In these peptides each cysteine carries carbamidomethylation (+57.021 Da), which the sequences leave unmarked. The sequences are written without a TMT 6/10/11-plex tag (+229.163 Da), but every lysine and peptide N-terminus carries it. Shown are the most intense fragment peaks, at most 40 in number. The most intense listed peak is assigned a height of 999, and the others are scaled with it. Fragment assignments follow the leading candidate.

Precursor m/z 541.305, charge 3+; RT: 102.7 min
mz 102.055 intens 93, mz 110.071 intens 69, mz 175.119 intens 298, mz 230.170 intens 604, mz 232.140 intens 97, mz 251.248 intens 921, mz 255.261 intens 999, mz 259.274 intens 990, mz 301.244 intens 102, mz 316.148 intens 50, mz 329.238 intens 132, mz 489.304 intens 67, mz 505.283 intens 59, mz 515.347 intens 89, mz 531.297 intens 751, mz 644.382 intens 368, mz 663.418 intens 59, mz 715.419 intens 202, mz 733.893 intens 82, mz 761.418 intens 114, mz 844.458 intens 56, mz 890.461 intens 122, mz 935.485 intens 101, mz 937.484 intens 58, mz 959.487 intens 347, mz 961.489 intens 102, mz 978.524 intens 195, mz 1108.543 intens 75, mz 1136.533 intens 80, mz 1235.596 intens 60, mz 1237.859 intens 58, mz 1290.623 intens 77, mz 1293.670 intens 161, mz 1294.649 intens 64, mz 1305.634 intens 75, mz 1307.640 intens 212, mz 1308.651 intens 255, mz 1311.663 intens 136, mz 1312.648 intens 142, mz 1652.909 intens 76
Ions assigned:
* 531.297 = b3
* 230.170 = cleaved tag
* 644.382 = b4
* 959.487 = b7
* 175.119 = y1
* 715.419 = b5
* 978.524 = y6
* 1293.670 = y9
* 329.238 = b1
* 890.461 = y5-NH3
* 761.418 = y4-NH3
* 301.244 = a1
* 961.489 = y6-NH3
* 102.055 = imm E
* 515.347 = y2-NH3
* 663.418 = y3
* 844.458 = b6
* 316.148 = int SDL
Sequence: VSDLAEDMKR, probability 99%
Calculated mass: 1620.8911 Da
Share of listed intensity explained: 45%
Cleavages seen: 7 of 9
Residues whose order the peaks leave open: S2-D3, M8-K9

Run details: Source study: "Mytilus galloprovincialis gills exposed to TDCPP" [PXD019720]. The sample derives from Mytilus galloprovincialis. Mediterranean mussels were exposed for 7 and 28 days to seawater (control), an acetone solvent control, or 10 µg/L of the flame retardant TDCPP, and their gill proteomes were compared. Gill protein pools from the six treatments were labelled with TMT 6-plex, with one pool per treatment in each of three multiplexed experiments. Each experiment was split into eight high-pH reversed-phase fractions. Recorded for this sample: run type: fraction series; material: gills; mixed conditions: control, solvent control (acetone) and TDCPP 10 µg/L at 7 and 28 days; extract: high pH reversed-phase peptide fraction; fraction: fraction 4. Protease used: trypsin. MS used: LTQ Orbitrap Elite.